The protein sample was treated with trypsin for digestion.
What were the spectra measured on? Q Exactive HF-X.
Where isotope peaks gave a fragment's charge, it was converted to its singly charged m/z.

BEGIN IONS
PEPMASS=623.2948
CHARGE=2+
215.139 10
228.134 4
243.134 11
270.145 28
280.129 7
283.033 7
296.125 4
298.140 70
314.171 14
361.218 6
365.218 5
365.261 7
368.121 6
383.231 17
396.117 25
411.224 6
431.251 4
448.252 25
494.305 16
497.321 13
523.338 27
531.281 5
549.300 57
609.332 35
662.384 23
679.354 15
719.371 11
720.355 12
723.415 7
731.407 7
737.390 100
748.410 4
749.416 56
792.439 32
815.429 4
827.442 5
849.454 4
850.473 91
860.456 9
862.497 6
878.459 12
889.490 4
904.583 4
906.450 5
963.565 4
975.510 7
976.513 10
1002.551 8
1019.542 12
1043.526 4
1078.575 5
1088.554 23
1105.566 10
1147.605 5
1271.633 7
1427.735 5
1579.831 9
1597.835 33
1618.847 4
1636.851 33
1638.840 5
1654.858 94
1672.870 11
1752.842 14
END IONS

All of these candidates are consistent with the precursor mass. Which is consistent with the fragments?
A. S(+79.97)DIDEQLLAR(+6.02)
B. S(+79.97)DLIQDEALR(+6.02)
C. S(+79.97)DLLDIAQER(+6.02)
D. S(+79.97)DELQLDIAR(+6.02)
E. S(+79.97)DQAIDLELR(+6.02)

Select B (S(+79.97)DLIQDEALR(+6.02)). Count the b and y ions that match: 6 for A, 9 for B, 6 for C, 5 for D and 3 for E.

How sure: 0.99
Assignments:
mz,ion
737.390,y6
850.473,y7
298.140,b3-H3PO4
609.332,y5
396.117,b3
494.305,y4
314.171,internal-EAL
720.355,y6-NH3
719.371,y6-H2O
283.033,b2
365.261,y3
411.224,b4-H3PO4
368.121,a3
531.281,y9-NH3²⁺
1078.575,y9
963.565,y8